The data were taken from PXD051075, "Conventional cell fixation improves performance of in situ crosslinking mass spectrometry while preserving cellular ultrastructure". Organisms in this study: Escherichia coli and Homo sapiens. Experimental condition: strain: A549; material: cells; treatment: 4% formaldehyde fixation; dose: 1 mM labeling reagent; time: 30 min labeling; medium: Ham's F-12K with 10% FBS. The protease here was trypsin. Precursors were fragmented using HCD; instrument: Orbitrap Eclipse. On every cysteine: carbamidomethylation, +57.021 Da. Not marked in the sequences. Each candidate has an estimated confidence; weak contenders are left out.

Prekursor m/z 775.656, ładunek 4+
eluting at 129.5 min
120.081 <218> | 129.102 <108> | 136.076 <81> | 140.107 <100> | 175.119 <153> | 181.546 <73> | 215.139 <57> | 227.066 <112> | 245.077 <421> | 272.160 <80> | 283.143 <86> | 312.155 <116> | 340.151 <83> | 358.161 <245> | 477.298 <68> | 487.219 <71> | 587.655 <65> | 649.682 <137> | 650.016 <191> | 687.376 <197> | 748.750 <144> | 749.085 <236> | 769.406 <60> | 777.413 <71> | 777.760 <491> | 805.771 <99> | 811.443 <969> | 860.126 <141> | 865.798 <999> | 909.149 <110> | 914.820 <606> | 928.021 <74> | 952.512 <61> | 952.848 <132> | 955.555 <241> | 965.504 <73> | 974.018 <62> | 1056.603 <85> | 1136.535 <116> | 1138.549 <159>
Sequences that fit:
1. EDIFYTSK[+56.0262]LWSNSHRPELVRPALER (35%)
Measured neutral mass: 3098.595 Da
Assigned peaks: 175.119 y1, 477.298 y8²⁺, 587.655 y15³⁺, 974.018 y16²⁺, 649.682 y16³⁺, 687.376 y17³⁺, 748.750 y18³⁺, 777.760 y19³⁺, 811.443 y20³⁺, 865.798 y21³⁺, 914.820 y22³⁺, 952.512 y23³⁺, 245.077 b2, 358.161 b3, 965.504 y16-NH3²⁺, 227.066 b2-H2O, 340.151 b3-H2O, 487.219 b4-H2O, 272.160 int(SK[+56.0262]), 120.081 imm(F), 136.076 imm(Y), 650.016 y16³⁺ iso1, 749.085 y18³⁺ iso1, 952.848 y23³⁺ iso1